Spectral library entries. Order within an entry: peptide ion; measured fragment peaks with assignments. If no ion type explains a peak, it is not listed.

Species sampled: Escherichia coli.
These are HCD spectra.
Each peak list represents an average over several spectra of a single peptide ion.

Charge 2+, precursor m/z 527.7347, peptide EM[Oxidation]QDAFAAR
101.071; 24 "immonium Q"
102.055; 20 "a1"
112.087; 9 "immonium R-NH3"
115.087; 7 "internal-AA-CO"
120.081; 38 "immonium F"
143.082; 6 "internal-AA"
157.109; 4 "y1-H2O"
158.092; 21 "y1-NH3"
159.077; 4 "internal-DA-CO"
175.119; 87 "y1"
187.071; 4 "internal-DA"
213.087; 27 "b2-CH4SO"
216.098; 4 "internal-QD-CO"
229.131; 19 "y2-NH3"
244.093; 18 "internal-QD"
246.156; 27 "y2"
259.075; 48 "b2-H2O"
276.101; 11 "internal-M[Oxidation]Q"
277.085; 12 "b2"
300.167; 17 "y3-NH3"
315.130; 12 "internal-QDA"
317.193; 53 "y3"
334.140; 9 "internal-DAF"
380.691; 9 "y7-H2O 2+"
387.133; 8 "b3-H2O"
405.178; 6 "internal-DAFA"
447.236; 8 "y4-NH3"
464.263; 55 "y4"
502.161; 14 "b4-H2O"
535.299; 100 "y5"
633.305; 5 "y6-NH3"
650.326; 73 "y6"
760.372; 9 "y7-H2O"
761.358; 52 "y7-NH3"
778.384; 73 "y7"
Confidence: 99%

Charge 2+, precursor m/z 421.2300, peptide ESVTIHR
102.055; 21 "a1"
110.071; 25 "immonium H"
112.087; 6 "immonium R-NH3"
157.108; 3 "y1-H2O"
158.092; 7 "y1-NH3"
159.113; 17 "internal-SV-CO"
169.097; 1 "internal-SV-H2O"
173.128; 6 "internal-VT-CO"
175.119; 67 "y1"
183.113; 3 "internal-VT-H2O"
187.108; 5 "internal-SV"
187.144; 11 "internal-TI-CO"
189.087; 19 "a2"
199.071; 25 "b2-H2O"
201.123; 7 "internal-VT"
215.139; 6 "internal-TI"
217.082; 16 "b2"
223.156; 4 "internal-IH-CO"
251.150; 4 "internal-IH"
254.653; 2 "y4-H2O 2+"
263.658; 13 "y4 2+"
288.155; 3 "a3"
294.167; 4 "y2-H2O"
295.151; 18 "y2-NH3"
298.140; 8 "b3-H2O"
312.178; 57 "y2"
313.187; 7 "y2 isotope"
347.703; 2 "y6-H2O 2+"
352.198; 6 "internal-TIH"
356.708; 4 "y6 2+"
399.187; 13 "b4-H2O"
408.235; 5 "y3-NH3"
412.225; 13 "prec-H2O 2+"
425.262; 42 "y3"
508.299; 4 "y4-H2O"
509.284; 7 "y4-NH3"
526.310; 100 "y4"
625.378; 25 "y5"
712.409; 12 "y6"
Confidence: 99%